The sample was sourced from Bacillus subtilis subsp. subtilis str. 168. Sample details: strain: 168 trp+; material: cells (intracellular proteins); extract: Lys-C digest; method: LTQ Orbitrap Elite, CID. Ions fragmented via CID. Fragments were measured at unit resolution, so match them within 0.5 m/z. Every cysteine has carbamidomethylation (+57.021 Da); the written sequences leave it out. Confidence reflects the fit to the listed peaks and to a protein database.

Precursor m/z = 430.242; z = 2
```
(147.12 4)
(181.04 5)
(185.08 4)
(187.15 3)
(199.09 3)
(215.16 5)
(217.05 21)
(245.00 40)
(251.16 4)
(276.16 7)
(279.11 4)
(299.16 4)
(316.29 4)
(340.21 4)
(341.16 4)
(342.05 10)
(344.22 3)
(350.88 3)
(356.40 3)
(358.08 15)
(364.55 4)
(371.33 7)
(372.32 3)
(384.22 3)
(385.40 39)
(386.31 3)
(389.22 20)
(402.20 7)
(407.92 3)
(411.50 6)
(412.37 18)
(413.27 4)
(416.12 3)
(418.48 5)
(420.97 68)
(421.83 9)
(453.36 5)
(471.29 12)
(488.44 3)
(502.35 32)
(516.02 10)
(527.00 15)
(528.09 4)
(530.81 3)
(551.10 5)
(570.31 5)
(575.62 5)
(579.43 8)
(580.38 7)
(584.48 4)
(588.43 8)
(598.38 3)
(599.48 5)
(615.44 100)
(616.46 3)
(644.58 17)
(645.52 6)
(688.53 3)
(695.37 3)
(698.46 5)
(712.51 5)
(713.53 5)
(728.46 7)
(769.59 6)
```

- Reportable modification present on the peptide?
  No modification to report.

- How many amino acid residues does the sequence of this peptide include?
  7 residues long.

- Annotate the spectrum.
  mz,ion
615.44,y5
420.97,precursor-H2O^2+
245.00,b2
502.35,y4
217.05,a2
389.22,y3
358.08,b3
471.29,b4
276.16,y2
147.12,y1
340.21,b3-H2O
584.48,b5
616.46,y5 M+1
695.37,b6-H2O
598.38,y5-NH3

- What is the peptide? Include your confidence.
  DELLIEK
Certainty: high, 99%
Next best: none found

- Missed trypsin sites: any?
  None were missed.

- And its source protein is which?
  Orotidine 5'-phosphate decarboxylase (pyrF, P25971), residues 132 to 138.

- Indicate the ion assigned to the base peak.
  The ion y5 gives the peak at m/z 615.44; it corresponds to the last 5 residues (LLIEK), charge 1+.